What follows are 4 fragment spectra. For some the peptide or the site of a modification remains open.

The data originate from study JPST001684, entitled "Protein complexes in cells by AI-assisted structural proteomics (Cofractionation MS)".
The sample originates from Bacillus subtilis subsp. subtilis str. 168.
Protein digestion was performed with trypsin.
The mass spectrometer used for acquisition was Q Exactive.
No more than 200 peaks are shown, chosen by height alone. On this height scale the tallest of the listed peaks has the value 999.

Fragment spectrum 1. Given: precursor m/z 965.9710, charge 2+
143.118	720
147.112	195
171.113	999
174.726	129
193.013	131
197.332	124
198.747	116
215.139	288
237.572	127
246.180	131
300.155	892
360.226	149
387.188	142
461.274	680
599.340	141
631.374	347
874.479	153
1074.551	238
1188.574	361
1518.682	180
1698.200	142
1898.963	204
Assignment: AVELSNENAEQN(+0.98)GITNVK
P(correct): 0.95
Calculated monoisotopic mass: 1929.9280 Da
Matched intensity: 83%
Protein: Uncharacterized protein YbxB (ybxB, P37872)
Observed mass: 1929.927 Da
Labelled peaks: 143.118 a2, 147.112 y1, 171.113 b2, 215.139 int(IT), 246.180 y2, 300.155 b3, 360.226 y3, 387.188 int(N(+0.98)GIT), 461.274 y4, 631.374 y6, 874.479 y8, 1074.551 y10, 1188.574 y11, 1518.682 y14

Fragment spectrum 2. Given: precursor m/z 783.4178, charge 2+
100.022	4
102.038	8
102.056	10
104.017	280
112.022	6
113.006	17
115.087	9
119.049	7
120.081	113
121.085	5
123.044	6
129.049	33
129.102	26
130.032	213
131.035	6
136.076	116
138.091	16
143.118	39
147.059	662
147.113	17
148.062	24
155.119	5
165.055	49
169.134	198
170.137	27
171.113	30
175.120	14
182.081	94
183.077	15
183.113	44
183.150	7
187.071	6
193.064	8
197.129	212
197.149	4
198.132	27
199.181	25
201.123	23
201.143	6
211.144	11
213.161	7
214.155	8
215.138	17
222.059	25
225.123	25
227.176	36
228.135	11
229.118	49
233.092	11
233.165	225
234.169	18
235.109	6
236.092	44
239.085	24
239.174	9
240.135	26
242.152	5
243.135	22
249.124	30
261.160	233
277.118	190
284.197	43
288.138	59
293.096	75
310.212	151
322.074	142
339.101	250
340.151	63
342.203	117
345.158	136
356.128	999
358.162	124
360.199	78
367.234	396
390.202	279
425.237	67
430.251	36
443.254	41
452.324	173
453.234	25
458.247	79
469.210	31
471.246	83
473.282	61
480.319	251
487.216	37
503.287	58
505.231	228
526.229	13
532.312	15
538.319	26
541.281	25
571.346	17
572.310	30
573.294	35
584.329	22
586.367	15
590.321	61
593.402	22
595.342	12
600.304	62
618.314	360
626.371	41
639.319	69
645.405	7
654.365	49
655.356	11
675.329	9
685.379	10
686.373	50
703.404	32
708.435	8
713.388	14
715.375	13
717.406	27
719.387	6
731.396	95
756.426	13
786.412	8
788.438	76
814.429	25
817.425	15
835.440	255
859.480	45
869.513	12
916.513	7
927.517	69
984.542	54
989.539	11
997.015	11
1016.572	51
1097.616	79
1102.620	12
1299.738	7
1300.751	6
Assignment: IFELDIPVLGIC[+71.0371]Y
P(correct): 0.90
Protein: GMP synthase [glutamine-hydrolyzing] (guaA, P29727)
Observed mass: 1564.821 Da
Labelled peaks: 102.056 imm. E, 120.081 imm. F, 121.085 imm. F M+1, 136.076 imm. Y, 182.081 y1, 233.165 a2, 234.169 a2 M+1, 261.160 b2, 284.197 int(LGI), 310.212 int(IPV), 340.151 int(ELD-H2O), 342.203 int(LDI), 345.158 int(GIC[+71.0371]), 356.128 y2, 358.162 int(ELD), 367.234 int(PVLG), 390.202 b3, 425.237 int(DIPV), 469.210 y3, 471.246 int(ELDI), 480.319 int(PVLGI), 503.287 b4, 505.231 int(FELD), 526.229 y4, 590.321 a5, 600.304 b5-H2O, 618.314 b5, 639.319 y5, 654.365 int(PVLGIC[+71.0371]), 703.404 a6, 713.388 b6-H2O, 731.396 b6, 835.440 y7, 927.517 b8, 1097.616 b10

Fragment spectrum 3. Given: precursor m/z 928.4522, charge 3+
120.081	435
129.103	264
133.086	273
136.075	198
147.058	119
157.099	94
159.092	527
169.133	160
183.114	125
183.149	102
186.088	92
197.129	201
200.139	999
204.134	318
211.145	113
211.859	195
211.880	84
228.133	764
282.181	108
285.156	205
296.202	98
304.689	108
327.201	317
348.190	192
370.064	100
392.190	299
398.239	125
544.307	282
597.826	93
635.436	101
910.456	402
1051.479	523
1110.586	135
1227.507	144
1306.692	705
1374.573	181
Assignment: GVQISAANLQSFTDWIC[+71.0371]ADFPVSGGK picked at isotope +1
P(correct): 0.55
Close rivals: GVQISAAN[+0.9840]LQSFTDWIC[+71.0371]ADFPVSGGK, 0.25; GVQISAANLQ[+0.9840]SFTDWIC[+71.0371]ADFPVSGGK, 0.10
Either deamidation, or the instrument picked a heavier isotope.
Protein: D-alanine--D-alanyl carrier protein ligase (dltA, P39581)
Observed mass: 2782.335 Da (M+1 peak)
Labelled peaks (top candidate): 120.081 imm. F, 129.103 a2, 157.099 b2, 159.092 imm. W, 204.134 y2, 285.156 b3, 348.190 y4, 398.239 b4, 544.307 y6, 1051.479 y10

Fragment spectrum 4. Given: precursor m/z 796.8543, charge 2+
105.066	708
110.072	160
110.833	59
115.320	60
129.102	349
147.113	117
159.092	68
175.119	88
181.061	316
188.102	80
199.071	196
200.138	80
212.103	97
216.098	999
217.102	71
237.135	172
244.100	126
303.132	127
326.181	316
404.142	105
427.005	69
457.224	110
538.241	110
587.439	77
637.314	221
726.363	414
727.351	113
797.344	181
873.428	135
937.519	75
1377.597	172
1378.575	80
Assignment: SQSSNDTFPTAMHVA
P(correct): 0.90
Calculated monoisotopic mass: 1591.6937 Da
Matched intensity: 56%
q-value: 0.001
Protein: Fumarate hydratase class II (fumC, P07343)
Observed mass: 1591.694 Da
Labelled peaks: 110.072 imm. H, 188.102 a2, 199.071 b2-NH3, 216.098 b2, 217.102 b2 M+1, 237.135 int(HV), 303.132 b3, 326.181 y3, 404.142 int(SSND), 457.224 y4, 538.241 int(PTAMH), 637.314 int(PTAMHV), 726.363 y7, 873.428 y8, 1377.597 y13